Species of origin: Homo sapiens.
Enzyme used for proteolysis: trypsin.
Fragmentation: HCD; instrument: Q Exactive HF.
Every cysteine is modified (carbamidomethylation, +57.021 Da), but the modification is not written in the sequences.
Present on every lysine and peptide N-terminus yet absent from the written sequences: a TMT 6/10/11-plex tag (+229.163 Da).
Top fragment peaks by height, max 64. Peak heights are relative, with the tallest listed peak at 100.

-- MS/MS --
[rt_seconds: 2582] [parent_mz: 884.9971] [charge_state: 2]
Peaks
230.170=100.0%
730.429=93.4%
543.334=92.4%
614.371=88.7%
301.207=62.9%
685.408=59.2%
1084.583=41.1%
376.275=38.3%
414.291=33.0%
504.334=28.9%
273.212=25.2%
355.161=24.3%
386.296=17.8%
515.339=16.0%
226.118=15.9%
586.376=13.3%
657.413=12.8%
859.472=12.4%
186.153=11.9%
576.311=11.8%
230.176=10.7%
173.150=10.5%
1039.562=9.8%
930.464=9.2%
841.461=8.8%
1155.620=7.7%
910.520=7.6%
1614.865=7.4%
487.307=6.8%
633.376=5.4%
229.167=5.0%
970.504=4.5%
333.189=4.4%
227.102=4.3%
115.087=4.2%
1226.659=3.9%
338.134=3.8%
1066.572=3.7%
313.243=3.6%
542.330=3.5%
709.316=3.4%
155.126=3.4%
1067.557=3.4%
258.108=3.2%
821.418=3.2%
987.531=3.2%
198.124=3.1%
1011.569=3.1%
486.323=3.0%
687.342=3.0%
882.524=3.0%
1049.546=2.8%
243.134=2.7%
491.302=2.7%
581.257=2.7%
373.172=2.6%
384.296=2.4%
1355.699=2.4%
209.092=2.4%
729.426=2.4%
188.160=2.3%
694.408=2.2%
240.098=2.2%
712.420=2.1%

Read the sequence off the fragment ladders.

The precursor has m/z 884.9971 and charge 2+, which gives a neutral mass of 1767.980 Da.

Beginning at water plus a proton (19.018), read the y ions from the C-terminus:
y1 376.275: +357.257 = K(+229.16)
y2 504.334: +128.059 = Q
y3 633.376: +129.042 = E
y4 730.429: +97.053 = P
y5 859.472: +129.043 = E
y6 987.531: +128.059 = Q
y7 1084.583: +97.052 = P
y8 1155.620: +71.037 = A
y9 1226.659: +71.039 = A
y10 1355.699: +129.040 = E
From the last y ion to the whole peptide (MH+): 413.29 = a gap consistent with A + L/I, after taking off the terminal +229.16

b ladder from the N-terminus, baseline proton = 1.007:
b1 301.207: +300.200 = A with the terminal +229.16
b2 414.291: +113.084 = L/I
b3 543.334: +129.043 = E
b4 614.371: +71.037 = A
b5 685.408: +71.037 = A
b7 910.520: +225.112 = a gap consistent with P + Q
b8 1039.562: +129.042 = E

matched_peptide = AIEAAPQEPEQK; calculated_mass = 1767.977 Da. The ladders do not distinguish L from I.

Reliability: near certain
Fragment assignments:
198.124 internal-PQ-CO
209.092 internal-EP-H2O
226.118 internal-PQ
227.102 internal-EP
230.170 tag ion
240.098 internal-QE-H2O
243.134 internal-IE
258.108 internal-QE
273.212 a1
301.207 b1
355.161 internal-PQE
376.275 y1
386.296 a2
414.291 b2
486.323 y2-H2O
487.307 y2-NH3
504.334 y2
515.339 a3
543.334 b3
581.257 internal-PQEPE
586.376 a4
614.371 b4
633.376 y3
657.413 a5
685.408 b5
709.316 internal-PQEPEQ
712.420 y4-H2O
730.429 y4
841.461 y5-H2O
859.472 y5
882.524 a7
910.520 b7
970.504 y6-NH3
987.531 y6
1011.569 a8
1039.562 b8
1066.572 y7-H2O
1067.557 y7-NH3
1084.583 y7
1155.620 y8
1226.659 y9
1355.699 y10